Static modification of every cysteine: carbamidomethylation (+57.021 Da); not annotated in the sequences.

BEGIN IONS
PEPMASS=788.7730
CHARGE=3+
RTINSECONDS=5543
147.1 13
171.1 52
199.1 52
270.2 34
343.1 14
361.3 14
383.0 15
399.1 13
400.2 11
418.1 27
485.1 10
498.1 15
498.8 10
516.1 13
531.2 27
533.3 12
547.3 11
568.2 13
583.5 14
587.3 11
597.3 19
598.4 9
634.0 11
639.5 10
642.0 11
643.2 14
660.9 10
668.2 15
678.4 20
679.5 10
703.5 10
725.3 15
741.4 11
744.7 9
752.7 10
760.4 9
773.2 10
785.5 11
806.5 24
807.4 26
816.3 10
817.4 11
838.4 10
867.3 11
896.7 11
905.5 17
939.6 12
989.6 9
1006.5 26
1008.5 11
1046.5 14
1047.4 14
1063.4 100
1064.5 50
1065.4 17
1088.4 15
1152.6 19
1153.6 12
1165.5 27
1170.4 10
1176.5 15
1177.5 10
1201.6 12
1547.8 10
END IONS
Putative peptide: VVALDVTTGGTSSIGTVQFIGTIK (99%)
Theoretical neutral mass: 2363.2948 Da | Precursor error: +1.0 ppm | Matched intensity: 53% | Protein: SLH domain-containing protein (HMPREF0389_01571, D6GTY1) | Organism: Filifactor alocis
Ions assigned: 147.1 is y1; 171.1 is a2; 199.1 is b2; 270.2 is b3; 343.1 is y3-H2O; 361.3 is y3; 383.0 is b4; 418.1 is y4; 498.1 is b5; 531.2 is y5; 597.3 is b6; 598.4 is b6 isotope; 678.4 is y6; 679.5 is y6 isotope; 806.5 is y7; 838.4 is b9-H2O; 905.5 is y8; 1006.5 is y9; 1046.5 is y10-NH3; 1063.4 is y10; 1064.5 is y10 isotope; 1176.5 is y11; 1177.5 is y11 isotope

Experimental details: The sample was prepared from Filifactor alocis. Sample details: material: cells; medium: fastidious anaerobe agar; time: 3 days; extract: tryptic digest (PreOmics iST). The protease here was trypsin. The mass spectrometer used was Orbitrap Fusion, with HCD as the fragmentation method. Fragment tolerance: 0.5 m/z.